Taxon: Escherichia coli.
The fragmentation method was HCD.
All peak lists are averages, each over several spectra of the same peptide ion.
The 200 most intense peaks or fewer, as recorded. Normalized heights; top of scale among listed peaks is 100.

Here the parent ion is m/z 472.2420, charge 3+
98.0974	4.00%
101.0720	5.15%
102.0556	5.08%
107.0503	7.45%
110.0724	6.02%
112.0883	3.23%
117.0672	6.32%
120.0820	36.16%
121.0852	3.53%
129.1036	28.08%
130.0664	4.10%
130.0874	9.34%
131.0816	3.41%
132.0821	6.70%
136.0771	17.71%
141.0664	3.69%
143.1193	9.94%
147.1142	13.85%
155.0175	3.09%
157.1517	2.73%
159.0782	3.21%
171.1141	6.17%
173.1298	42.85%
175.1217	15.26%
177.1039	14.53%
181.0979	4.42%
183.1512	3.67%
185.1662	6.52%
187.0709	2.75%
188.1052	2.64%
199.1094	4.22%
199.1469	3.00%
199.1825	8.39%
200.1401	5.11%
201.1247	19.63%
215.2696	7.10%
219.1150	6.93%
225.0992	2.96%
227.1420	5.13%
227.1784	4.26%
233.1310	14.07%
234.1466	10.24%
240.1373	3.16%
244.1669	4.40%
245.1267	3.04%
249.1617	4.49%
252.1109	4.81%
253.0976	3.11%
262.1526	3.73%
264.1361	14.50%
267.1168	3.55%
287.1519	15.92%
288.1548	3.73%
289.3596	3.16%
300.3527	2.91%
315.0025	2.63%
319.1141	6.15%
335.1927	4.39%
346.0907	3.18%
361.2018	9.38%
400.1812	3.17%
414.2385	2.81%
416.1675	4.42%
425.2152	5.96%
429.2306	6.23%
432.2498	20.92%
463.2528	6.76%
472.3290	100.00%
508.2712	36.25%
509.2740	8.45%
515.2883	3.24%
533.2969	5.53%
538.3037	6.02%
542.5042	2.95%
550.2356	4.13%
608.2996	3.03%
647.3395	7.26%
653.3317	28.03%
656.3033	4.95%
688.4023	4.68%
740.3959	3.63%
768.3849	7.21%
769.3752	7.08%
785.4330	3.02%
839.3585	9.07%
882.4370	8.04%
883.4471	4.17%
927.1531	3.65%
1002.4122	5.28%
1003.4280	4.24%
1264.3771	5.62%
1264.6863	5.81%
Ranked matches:
1. (cam)-FRFPYNTPTSK [very strong, 99%]
Modified residues: carbamidomethylation on the N-terminus; Chemical formula: C66H95N17O18; Calculated mass: 1413.7041 Da; Intensity explained: 33%; Protein's organism: Escherichia coli; Order not shown by the fragments: F1-R2, P4-Y5
Peaks accounted for: [(112.0883, "Imm-R-NH3"), (120.0820, "Imm-F"), (121.0852, "Imm-F M+1"), (129.1036, "y1-H2O"), (130.0874, "y1-NH3"), (136.0771, "Imm-Y"), (147.1142, "y1"), (177.1039, "a1"), (234.1466, "y2"), (335.1927, "y3"), (361.2018, "b2"), (414.2385, "y4-H2O"), (432.2498, "y4"), (508.2712, "b3"), (509.2740, "b3 M+1"), (515.2883, "y5-H2O"), (533.2969, "y5"), (647.3395, "y6"), (740.3959, "a5"), (768.3849, "b5"), (769.3752, "b5 M+1"), (882.4370, "b6"), (883.4471, "b6 M+1")]